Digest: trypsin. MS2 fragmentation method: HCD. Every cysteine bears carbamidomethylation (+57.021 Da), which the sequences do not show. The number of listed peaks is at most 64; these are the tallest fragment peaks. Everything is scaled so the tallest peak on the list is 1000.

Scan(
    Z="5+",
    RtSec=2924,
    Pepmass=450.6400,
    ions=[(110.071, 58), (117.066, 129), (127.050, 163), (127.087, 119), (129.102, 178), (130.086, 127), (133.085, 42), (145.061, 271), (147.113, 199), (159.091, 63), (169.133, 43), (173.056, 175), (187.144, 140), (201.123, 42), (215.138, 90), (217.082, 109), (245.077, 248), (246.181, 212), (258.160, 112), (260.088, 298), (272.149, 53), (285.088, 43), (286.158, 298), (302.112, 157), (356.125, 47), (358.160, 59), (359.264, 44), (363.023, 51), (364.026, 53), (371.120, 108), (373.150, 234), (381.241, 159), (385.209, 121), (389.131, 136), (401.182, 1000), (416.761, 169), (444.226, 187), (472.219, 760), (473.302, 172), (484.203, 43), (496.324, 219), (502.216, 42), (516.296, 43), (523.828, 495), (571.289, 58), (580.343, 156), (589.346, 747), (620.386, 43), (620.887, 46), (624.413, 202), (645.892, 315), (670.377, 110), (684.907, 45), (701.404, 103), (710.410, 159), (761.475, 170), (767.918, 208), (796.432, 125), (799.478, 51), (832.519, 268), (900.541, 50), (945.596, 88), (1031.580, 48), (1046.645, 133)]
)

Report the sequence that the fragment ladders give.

Precursor: m/z 450.6400; charge: 5+; neutral mass: 2248.164 Da.

The y series is read from the C-terminus and starts from water plus a proton (19.018):
y1 147.113: +128.095 = K
y2 246.181: +99.068 = V
y3 359.264: +113.083 = L/I
y4 496.324: +137.060 = H
y5 624.413: +128.089 = K
y6 761.475: +137.062 = H
y7 832.519: +71.044 = A
y8 945.596: +113.077 = L/I
y9 1046.645: +101.049 = T
Subtracting the last y ion from MH+: 1202.53 = a gap, not read here

b ladder (N-terminus first), start = proton (1.007):
b2 286.158: +285.151 = a mass that would fit E + R, or V + W
b3 401.182: +115.024 = D
b4 472.219: +71.037 = A
b5 571.289: +99.070 = V

b 571.289 plus y 1046.645 differs from the neutral mass plus two protons by 632.24 = a gap, not read here

Putting the steps together: [285.151 Da]DAV[632.24 Da]TLAHKHLVK. This is not a full sequence. Leu and Ile weigh the same, so both are written L.

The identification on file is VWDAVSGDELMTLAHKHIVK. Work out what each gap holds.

- VW: calculated 285.148, observed 285.151
- SGDELM: calculated 632.248, observed 632.24
Whole peptide: calculated 2248.167 Da, measured 2248.164.

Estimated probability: 0.99
Interpreted peaks: 147.113 = y1 | 246.181 = y2 | 359.264 = y3 | 496.324 = y4 | 624.413 = y5 | 761.475 = y6 | 381.241 = y6^2 | 832.519 = y7 | 416.761 = y7^2 | 945.596 = y8 | 473.302 = y8^2 | 1046.645 = y9 | 523.828 = y9^2 | 589.346 = y10^2 | 645.892 = y11^2 | 710.410 = y12^2 | 767.918 = y13^2 | 796.432 = y14^2 | 286.158 = b2 | 401.182 = b3 | 472.219 = b4 | 571.289 = b5 | 129.102 = y1-18 | 130.086 = y1-17 | 580.343 = y10-18^2 | 701.404 = y12-18^2 | 258.160 = a2 | 444.226 = a4 | 117.066 = SG-28 internal | 127.050 = SG-18 internal | 145.061 = SG internal | 173.056 = GD internal | 187.144 = TL-28 internal | 215.138 = TL internal | 217.082 = DE-28 internal | 245.077 = DE internal | 260.088 = SGD internal | 302.112 = WD internal | 358.160 = DEL internal | 373.150 = WDA internal | 389.131 = SGDE internal | 110.071 = H immonium | 159.091 = W immonium